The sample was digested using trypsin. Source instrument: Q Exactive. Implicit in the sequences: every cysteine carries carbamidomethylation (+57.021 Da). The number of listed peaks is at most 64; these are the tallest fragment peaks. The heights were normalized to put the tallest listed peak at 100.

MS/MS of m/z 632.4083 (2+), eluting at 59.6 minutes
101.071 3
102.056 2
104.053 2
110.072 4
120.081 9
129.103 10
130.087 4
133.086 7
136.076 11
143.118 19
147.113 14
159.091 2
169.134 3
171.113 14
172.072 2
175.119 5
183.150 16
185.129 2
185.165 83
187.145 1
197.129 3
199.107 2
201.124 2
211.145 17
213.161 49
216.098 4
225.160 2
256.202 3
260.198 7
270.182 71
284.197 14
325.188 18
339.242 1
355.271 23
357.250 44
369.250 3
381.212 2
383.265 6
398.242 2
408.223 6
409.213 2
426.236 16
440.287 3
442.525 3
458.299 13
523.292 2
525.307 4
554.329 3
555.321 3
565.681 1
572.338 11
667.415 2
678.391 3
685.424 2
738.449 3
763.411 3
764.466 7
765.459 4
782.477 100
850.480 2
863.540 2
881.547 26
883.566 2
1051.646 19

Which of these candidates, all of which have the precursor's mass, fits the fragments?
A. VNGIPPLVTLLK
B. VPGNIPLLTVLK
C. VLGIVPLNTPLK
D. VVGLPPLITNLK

Answer: C

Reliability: high
Fragment assignments:
mz,ion
129.103,y1-H2O
130.087,y1-NH3
143.118,internal-LG-CO
147.113,y1
169.134,internal-VP-CO
171.113,internal-LG
183.150,internal-PL-CO
185.165,a2
197.129,internal-VP
199.107,internal-TP
211.145,internal-PL
213.161,b2
216.098,internal-NT
260.198,y2
270.182,b3
284.197,internal-LGI
325.188,internal-PLN
339.242,y3-H2O
355.271,a4
357.250,y3
383.265,b4
426.236,internal-PLNT
440.287,y4-H2O
458.299,y4
523.292,internal-PLNTP
554.329,y5-H2O
572.338,y5
667.415,y6-H2O
685.424,y6
764.466,y7-H2O
782.477,y7
863.540,y8-H2O
881.547,y8
1051.646,y10